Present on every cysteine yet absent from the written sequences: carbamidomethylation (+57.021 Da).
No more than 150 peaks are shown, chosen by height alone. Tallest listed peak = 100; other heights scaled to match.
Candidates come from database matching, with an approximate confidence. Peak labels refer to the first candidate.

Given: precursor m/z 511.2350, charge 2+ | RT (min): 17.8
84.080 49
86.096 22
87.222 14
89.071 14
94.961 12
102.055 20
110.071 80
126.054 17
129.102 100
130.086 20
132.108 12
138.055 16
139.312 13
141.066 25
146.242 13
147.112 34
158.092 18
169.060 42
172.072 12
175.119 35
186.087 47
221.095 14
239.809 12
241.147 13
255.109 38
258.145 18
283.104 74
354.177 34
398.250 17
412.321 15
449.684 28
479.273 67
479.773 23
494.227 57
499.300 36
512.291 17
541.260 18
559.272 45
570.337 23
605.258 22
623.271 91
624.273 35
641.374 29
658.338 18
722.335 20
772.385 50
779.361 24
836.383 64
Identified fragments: y1-H2O 129.102; y5 623.271; b4-NH3 283.104; y8 836.383; y4 494.227; y8-CH4SO 772.385; K-NH3 immonium 84.080; b2 186.087; y5-CH4SO 559.272; b2-NH3 169.060; y5 13C 624.273; y1 147.112; y7 779.361; y5-H2O 605.258; E immonium 102.055; y1-NH3 130.086; y6 722.335; y2-H2O 258.145; y6-CH4SO 658.338; a2 158.092
Top hit: ANGGVEAM(ox)EK (99%)
Formula: C40H68N12O17S
Theoretical neutral mass: 1020.4546 Da
Intensity explained: 56%
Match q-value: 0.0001
Species: Prevotella intermedia
Measured neutral mass: 1020.455 Da
Likely also present: RIQTAAASDENTKK (3+), giving b3 398.250; b4 499.300; b5 570.337; b6 641.374

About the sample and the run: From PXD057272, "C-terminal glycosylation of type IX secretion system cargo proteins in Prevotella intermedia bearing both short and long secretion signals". Sampled organism(s): Prevotella intermedia ATCC 25611 = DSM 20706. Recorded for this sample: strain: ATCC 25611; medium: brain-heart infusion and tryptic soy broth with hemin, vitamin K and cysteine; time: 24 h growth. Digestion: trypsin. Instrument | Orbitrap Fusion Lumos.